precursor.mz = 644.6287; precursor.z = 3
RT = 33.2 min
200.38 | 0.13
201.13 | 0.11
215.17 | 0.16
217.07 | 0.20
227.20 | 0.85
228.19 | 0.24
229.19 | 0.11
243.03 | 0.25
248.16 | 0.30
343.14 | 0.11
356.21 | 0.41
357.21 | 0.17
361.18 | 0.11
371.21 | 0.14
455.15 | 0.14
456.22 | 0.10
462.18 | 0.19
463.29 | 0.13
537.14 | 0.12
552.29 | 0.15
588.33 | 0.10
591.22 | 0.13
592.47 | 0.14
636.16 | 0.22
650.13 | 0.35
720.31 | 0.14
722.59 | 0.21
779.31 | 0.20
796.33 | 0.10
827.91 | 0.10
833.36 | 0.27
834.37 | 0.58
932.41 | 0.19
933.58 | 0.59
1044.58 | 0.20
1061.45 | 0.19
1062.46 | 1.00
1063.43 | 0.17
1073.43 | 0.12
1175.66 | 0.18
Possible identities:
* YDPLC[+57.0215]TKEESEELYR (probable)
Modifications: carbamidomethylation on C5
Calculated monoisotopic mass: 1930.8619 Da
Explained intensity: 7%
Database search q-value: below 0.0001
Protein: Putative hydrolase MhqD (mhqD, O34842)
Location: 149-163
Order not fixed by the main ion series: Y1-D2, P3-L4, C5-E9, S10-R15
Identified fragments:
552.29 → y13+++
722.59 → y11++
779.31 → y6-NH3 or y12++
796.33 → y6

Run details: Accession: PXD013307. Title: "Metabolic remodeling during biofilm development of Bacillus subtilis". The sample analysed here came from Bacillus subtilis subsp. subtilis NCIB 3610 = ATCC 6051 = DSM 10. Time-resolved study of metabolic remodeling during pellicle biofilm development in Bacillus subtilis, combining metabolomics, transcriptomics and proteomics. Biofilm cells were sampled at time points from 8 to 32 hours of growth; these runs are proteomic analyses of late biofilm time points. Sample details: strain: NCIB 3610; material: pellicle biofilm cells; time: 28 h. The proteins underwent trypsin digestion. Fragmentation mode: HCD. The fragment scans are low resolution (about ±0.5 m/z).